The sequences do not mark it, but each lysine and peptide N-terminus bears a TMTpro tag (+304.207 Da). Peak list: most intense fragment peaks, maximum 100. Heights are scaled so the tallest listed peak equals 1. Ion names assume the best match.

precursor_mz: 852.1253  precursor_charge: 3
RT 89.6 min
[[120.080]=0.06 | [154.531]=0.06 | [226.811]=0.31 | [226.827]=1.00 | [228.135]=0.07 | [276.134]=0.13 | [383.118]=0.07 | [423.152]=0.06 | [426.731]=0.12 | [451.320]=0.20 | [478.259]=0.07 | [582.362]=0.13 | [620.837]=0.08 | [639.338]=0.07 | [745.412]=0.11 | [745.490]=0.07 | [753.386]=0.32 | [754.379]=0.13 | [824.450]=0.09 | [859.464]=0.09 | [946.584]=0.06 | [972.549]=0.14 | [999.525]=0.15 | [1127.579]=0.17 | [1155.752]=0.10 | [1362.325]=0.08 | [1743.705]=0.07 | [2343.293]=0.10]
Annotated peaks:
120.080 imm. F
228.135 internal-GGI
451.320 y1
478.259 y5-NH3(2+)
582.362 y2
639.338 b3
745.412 y3
753.386 b4
859.464 y4
972.549 y5
999.525 b6
1127.579 b7
Best hit: GYNNVFQLDGGILNYMK
How sure: 99%
Modified residues: only the fixed ones; Monoisotopic mass: 2553.3547 Da; Error: -0.2 ppm; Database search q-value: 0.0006; Taxon: Bdellovibrio bacteriovorus; Order not shown by the fragments: G1-N3, V5-F6, L8-I12

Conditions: This sample is of Bdellovibrio bacteriovorus HD100 origin. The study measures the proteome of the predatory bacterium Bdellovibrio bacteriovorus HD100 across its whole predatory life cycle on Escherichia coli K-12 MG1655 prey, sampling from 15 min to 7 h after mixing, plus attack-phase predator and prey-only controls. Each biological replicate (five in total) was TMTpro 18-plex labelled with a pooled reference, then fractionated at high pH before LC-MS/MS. Conditions of this sample: strain: HD100 and K-12 MG1655; material: cell pellet; genotype: wild type; medium: Ca/HEPES buffer. The digestion used trypsin. MS instrument: Orbitrap Fusion Lumos.